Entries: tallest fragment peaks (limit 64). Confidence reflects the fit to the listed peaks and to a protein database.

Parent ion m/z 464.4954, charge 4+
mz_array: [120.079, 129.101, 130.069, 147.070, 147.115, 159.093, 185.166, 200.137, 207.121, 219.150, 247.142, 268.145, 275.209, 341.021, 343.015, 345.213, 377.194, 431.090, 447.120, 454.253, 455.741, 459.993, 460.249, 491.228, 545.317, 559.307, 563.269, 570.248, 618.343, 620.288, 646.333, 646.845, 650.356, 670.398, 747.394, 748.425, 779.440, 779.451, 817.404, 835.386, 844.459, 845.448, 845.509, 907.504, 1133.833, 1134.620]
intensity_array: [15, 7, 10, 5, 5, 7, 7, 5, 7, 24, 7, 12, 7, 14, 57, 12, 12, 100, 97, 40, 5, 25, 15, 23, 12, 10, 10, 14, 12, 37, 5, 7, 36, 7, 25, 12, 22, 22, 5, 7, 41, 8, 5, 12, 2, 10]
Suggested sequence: RGYWGTNLGAPHSLPTK
Match confidence: 0.99
Runners-up: none
Theoretical neutral mass: 1853.9537 Da
Error: -0.6 ppm
Matched intensity: 28%
Cleavages seen: 9 of 16
Observed mass: 1853.952 Da
Order taken from the database: R1-Y3, G9-A10, P11-L14, P15-T16
Explained peaks: y1-H2O at 129.101; y1 at 147.115; imm W at 159.093; y3 at 345.213; b3 at 377.194; y9++ at 454.253; precursor-H2O++++ at 459.993; y11-NH3++ at 559.307; b4 at 563.269; y12++ at 618.343; b5 at 620.288; y13++ at 646.845; y7 at 779.440; b7 at 835.386; y9 at 907.504; y11 at 1134.620

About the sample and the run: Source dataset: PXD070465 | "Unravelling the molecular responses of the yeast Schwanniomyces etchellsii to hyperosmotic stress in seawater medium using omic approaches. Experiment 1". The enzyme used for digestion was trypsin. Acquisition instrument: TripleTOF 6600+.